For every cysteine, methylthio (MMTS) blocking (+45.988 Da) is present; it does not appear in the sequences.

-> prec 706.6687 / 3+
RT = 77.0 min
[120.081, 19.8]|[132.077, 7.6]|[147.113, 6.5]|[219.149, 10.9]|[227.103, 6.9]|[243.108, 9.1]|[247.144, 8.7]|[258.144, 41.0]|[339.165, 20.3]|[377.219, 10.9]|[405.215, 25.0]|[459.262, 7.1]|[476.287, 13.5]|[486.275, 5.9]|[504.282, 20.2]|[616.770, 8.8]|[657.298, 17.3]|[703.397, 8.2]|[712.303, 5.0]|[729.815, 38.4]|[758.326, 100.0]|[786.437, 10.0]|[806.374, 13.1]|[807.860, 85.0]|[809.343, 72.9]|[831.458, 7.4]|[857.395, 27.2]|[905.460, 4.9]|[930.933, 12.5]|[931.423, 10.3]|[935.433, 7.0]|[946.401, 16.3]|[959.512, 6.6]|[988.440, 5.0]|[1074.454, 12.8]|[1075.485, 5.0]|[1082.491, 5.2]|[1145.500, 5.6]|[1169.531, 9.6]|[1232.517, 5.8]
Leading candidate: SGLFVVGPESAGAHPGPACYR
Confidence in the match: 0.99
Theoretical neutral mass: 2116.9823 Da | Cleavages seen: 10 of 20 | Protein match: 5-oxoprolinase (Oplah, P97608) | Order not shown by the fragments: S1-L3, P8-E9, G12-A13, P15-R21
Peak labels: 120.081 [Imm-F] | 219.149 [internal-FV-CO] | 227.103 [internal-PE] | 247.144 [internal-FV] | 258.144 [b3] | 377.219 [a4] | 405.215 [b4] | 476.287 [a5] | 486.275 [b5-H2O] | 504.282 [b5] | 616.770 [y12^2+] | 729.815 [y14^2+] | 758.326 [y15^2+] | 807.860 [y16^2+] | 809.343 [y7] | 857.395 [y17^2+] | 930.933 [y18^2+] | 946.401 [y8] | 1074.454 [y10] | 1145.500 [y11]

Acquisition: The material is from Rattus norvegicus. enzyme=trypsin. Mass spectrometer Orbitrap Exploris 480, fragmentation HCD.